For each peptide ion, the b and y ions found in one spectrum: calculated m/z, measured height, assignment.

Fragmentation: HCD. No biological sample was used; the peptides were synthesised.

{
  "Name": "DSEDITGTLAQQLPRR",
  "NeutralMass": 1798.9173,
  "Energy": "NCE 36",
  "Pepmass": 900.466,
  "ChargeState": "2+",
  "peak_mz": [175.119, 203.066, 332.109, 428.273, 447.136, 491.301, 541.357, 541.825, 560.220, 570.336, 620.860, 661.268, 669.415, 677.402, 734.915, 797.474, 799.436, 819.337, 842.952, 868.511, 932.421, 981.595, 1082.643, 1139.664, 1240.712, 1625.813],
  "relInt": [31, 16, 22, 14, 52, 7, 4, 5, 7, 13, 19, 6, 6, 100, 19, 6, 6, 2, 83, 8, 1, 6, 2, 11, 11, 1],
  "annotation": ["y1", "b2", "b3", "y3", "b4", "y8++", "y4", "y9++", "b5", "y10++", "y11++", "b6", "y5", "y12++", "y13++", "y6", "y14++", "b8", "y15++", "y7", "b9", "y8", "y9", "y10", "y11", "b15"]
}

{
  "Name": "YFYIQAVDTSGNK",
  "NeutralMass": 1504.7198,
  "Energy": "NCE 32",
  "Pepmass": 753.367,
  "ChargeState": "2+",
  "peak_mz": [147.113, 261.156, 311.139, 318.177, 405.209, 460.228, 474.202, 506.257, 587.286, 621.284, 720.352, 791.389, 919.448, 1032.532, 1195.595],
  "relInt": [2, 5, 100, 8, 20, 1, 30, 23, 2, 22, 17, 30, 24, 16, 13],
  "annotation": ["y1", "y2", "b2", "y3", "y4", "y9++", "b3", "y5", "b4", "y6", "y7", "y8", "y9", "y10", "y11"]
}

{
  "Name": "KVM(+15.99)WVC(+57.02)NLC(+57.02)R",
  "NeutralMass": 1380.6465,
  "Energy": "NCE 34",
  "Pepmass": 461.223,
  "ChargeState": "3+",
  "peak_mz": [175.119, 224.620, 228.171, 281.146, 281.642, 330.681, 335.150, 361.657, 375.206, 448.234, 561.285, 562.277, 660.354, 722.307, 820.384, 821.376, 934.427],
  "relInt": [61, 4, 4, 9, 4, 2, 70, 5, 22, 50, 51, 100, 28, 70, 3, 4, 3],
  "annotation": ["y1", "y3++", "b2", "b4++", "y4++", "b5++", "y2", "y5++", "b3", "y3", "b4", "y4", "b5", "y5", "b6", "y6", "b7"]
}

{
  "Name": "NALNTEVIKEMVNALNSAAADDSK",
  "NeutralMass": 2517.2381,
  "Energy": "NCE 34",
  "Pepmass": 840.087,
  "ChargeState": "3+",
  "peak_mz": [147.113, 186.087, 234.145, 299.171, 349.172, 413.214, 464.199, 514.262, 535.236, 556.801, 606.273, 622.321, 643.305, 671.855, 677.310, 742.373, 764.342, 832.401, 855.457, 878.385, 888.943, 991.469, 1002.999, 1062.506, 1110.544, 1112.595, 1176.549, 1243.635, 1275.618, 1406.658, 1456.746, 1535.701],
  "relInt": [20, 74, 47, 88, 20, 12, 27, 8, 53, 8, 68, 8, 7, 5, 46, 13, 57, 10, 11, 100, 6, 41, 6, 22, 11, 23, 29, 11, 13, 9, 5, 8],
  "annotation": ["y1", "b2", "y2", "b3", "y3", "b4", "y4", "b5", "y5", "b10++", "y6", "b11++", "b6", "b12++", "y7", "b7", "y8", "y16++", "b8", "y9", "y17++", "y10", "y19++", "y11", "y21++", "b10", "y12", "b11", "y13", "y14", "b13", "y15"]
}

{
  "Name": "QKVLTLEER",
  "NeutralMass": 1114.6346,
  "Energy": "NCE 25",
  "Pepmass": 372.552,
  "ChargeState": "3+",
  "peak_mz": [175.119, 257.161, 273.648, 285.684, 304.162, 324.172, 356.229, 433.204, 469.313, 494.295, 546.288, 570.361, 647.336, 760.420, 859.488],
  "relInt": [12, 1, 9, 2, 38, 2, 4, 100, 3, 1, 54, 6, 21, 8, 4],
  "annotation": ["y1", "b2", "y4++", "b5++", "y2", "y5++", "b3", "y3", "b4", "y8++", "y4", "b5", "y5", "y6", "y7"]
}